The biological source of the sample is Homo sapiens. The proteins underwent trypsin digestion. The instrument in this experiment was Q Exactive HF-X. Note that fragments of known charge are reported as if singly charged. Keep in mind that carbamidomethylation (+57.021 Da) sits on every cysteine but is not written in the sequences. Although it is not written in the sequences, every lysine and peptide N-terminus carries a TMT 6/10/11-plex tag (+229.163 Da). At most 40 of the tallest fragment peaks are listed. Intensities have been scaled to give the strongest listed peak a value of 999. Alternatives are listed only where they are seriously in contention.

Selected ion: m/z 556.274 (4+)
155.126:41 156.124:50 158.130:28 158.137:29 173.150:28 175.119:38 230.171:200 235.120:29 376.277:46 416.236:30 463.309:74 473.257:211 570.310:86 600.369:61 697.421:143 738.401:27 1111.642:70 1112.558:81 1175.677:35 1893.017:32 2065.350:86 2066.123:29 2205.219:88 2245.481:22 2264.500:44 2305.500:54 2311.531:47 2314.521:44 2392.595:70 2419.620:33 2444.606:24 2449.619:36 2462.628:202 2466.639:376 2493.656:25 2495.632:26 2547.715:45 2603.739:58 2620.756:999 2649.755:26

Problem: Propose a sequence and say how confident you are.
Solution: ADGPPAADGEDGQDPHSK
Reliability: 0.99

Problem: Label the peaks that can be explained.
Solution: cleaved tag 230.171 | y1 376.277 | b2 416.236 | y2 463.309 | b3 473.257 | b4 570.310 | y3 600.369 | y4 697.421 | b6 738.401 | y8 1112.558

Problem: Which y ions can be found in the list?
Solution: y1, y2, y3, y4 and y8.